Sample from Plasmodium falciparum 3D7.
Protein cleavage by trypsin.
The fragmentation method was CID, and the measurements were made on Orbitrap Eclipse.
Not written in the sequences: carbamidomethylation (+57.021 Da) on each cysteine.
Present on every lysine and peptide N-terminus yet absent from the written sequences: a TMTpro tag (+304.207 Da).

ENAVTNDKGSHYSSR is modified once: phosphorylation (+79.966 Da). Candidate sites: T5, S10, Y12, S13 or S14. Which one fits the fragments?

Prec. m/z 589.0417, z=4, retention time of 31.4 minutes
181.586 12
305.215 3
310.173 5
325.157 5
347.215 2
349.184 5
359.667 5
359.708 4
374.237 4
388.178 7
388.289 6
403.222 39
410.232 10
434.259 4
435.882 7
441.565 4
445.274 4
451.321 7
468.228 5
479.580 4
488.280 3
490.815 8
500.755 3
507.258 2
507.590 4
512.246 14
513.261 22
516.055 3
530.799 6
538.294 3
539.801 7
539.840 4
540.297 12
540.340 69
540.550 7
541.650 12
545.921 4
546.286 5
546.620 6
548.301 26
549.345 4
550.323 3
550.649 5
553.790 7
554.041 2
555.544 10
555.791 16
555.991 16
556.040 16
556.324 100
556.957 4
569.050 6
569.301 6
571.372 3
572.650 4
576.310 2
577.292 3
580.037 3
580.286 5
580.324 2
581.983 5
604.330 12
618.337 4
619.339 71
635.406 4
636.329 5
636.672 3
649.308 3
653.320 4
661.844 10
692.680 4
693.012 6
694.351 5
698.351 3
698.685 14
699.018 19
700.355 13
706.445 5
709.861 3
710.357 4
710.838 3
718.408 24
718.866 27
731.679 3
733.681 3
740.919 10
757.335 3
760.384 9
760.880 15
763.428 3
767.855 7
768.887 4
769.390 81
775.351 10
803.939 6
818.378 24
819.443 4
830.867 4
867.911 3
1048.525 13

Fits S10, not Y12: y(5)²⁺ at 325.157 and y(5) at 649.308. What is seen for y(5)²⁺ at 325.157, y(3) at 349.184 and y(5) at 649.308 fits S10 and does not fit S13. Ion evidence (y(5)²⁺ at 325.157, y(3) at 349.184 and y(5) at 649.308) fits S10, not S14. The modification sits at S10, so the peptide is ENAVTNDKGS[+79.9663]HYSSR.

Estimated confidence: near certain
What each peak is: {"305.215": "cleaved tag", "325.157": "y(5)²⁺", "349.184": "y(3)", "359.667": "y(6)-H3PO4²⁺", "388.178": "y(7)-H3PO4²⁺", "434.259": "b(1)", "435.882": "y(8)³⁺", "512.246": "y(4)", "545.921": "y(11)³⁺", "548.301": "b(2)", "604.330": "y(8)-H3PO4²⁺", "619.339": "b(3)", "649.308": "y(5)", "653.320": "y(8)²⁺", "661.844": "y(9)-H3PO4²⁺", "710.838": "y(9)²⁺", "718.408": "b(4)", "718.866": "y(10)-H3PO4²⁺", "740.919": "b(8)²⁺", "763.428": "TNDK internal", "767.855": "y(10)²⁺", "769.390": "y(11)-H3PO4²⁺", "775.351": "y(7)-H3PO4", "803.939": "b(10)-H3PO4²⁺", "818.378": "y(11)²⁺", "867.911": "y(12)²⁺", "1048.525": "b(7)"}